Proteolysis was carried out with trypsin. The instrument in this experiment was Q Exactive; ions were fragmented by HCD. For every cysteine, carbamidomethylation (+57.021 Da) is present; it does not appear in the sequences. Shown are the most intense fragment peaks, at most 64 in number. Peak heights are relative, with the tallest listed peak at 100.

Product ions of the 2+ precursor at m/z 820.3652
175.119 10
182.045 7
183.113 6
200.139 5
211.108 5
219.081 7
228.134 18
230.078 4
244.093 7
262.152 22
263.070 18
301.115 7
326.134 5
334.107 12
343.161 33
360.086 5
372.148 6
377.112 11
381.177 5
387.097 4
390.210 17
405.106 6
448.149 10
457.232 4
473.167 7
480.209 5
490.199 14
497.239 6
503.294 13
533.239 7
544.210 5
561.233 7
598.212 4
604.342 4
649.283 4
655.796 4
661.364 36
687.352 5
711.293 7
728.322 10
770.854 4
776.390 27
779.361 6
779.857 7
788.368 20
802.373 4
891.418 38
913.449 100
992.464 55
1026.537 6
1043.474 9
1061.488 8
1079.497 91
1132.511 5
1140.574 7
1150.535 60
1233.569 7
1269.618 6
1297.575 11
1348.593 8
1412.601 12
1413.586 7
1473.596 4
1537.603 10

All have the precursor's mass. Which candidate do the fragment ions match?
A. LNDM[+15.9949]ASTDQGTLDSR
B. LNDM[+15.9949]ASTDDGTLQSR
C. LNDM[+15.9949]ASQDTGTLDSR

LNDM[+15.9949]ASTDDGTLQSR, listed as B.

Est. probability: 0.99
Marked peaks: 1079.497 = y10; 1150.535 = y11; 992.464 = y9; 891.418 = y8; 661.364 = y6; 343.161 = b3; 776.390 = y7; 262.152 = y2; 788.368 = prec-CH4SO²⁺; 263.070 = int DM[+15.9949]; 228.134 = b2; 390.210 = y3; 490.199 = b4; 503.294 = y4; 1412.601 = y13; 334.107 = int DM[+15.9949]A; 377.112 = int NDM[+15.9949]; 1297.575 = y12; 175.119 = y1; 448.149 = int NDM[+15.9949]A; 1348.593 = y13-CH4SO; 1061.488 = y10-H2O; 473.167 = b4-NH3; 561.233 = b5; 533.239 = a5; 1233.569 = y12-CH4SO; 219.081 = int M[+15.9949]A; 497.239 = b5-CH4SO; 211.108 = b2-NH3; 200.139 = a2; 326.134 = b3-NH3; 544.210 = b5-NH3; 604.342 = y5; 230.078 = int ND; 649.283 = y12²⁺